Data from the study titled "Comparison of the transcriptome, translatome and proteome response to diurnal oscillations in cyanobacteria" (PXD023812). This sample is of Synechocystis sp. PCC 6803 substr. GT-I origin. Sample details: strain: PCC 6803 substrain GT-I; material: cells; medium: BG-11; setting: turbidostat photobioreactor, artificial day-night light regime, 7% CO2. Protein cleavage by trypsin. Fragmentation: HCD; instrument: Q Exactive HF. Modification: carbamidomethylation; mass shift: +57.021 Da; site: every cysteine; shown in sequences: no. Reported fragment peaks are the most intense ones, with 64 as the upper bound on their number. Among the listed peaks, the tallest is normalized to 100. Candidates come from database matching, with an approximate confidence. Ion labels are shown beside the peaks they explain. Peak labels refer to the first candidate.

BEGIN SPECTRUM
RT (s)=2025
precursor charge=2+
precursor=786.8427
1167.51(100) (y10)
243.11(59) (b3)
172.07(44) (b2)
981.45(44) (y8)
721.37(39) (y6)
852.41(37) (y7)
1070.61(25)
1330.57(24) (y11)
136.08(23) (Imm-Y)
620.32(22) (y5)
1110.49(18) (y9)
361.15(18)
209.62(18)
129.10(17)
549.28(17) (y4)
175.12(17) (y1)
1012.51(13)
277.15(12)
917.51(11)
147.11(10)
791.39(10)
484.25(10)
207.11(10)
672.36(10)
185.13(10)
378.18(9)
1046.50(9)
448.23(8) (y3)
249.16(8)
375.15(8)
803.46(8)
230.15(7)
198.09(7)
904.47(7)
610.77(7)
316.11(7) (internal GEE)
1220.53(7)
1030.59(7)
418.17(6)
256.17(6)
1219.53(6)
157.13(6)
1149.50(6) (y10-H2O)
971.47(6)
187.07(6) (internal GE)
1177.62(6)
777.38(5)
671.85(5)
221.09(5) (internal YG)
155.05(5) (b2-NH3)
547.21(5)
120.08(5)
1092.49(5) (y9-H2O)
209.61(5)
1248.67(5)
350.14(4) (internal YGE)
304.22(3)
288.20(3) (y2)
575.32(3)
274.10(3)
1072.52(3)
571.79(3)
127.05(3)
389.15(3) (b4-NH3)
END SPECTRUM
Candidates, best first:
1. GNAYGEEMTATCLR (99%)
Mods: only the fixed ones; Chemical formula: C63H101N19O24S2; Precursor mass error: +0.0 ppm; Share of listed intensity explained: 59%; Cleavages seen: 12 of 13; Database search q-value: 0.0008; Protein match: Allophycocyanin alpha chain (apcA, Q01951); Protein's organism: Synechocystis sp.; Termini: one end was not made by the enzyme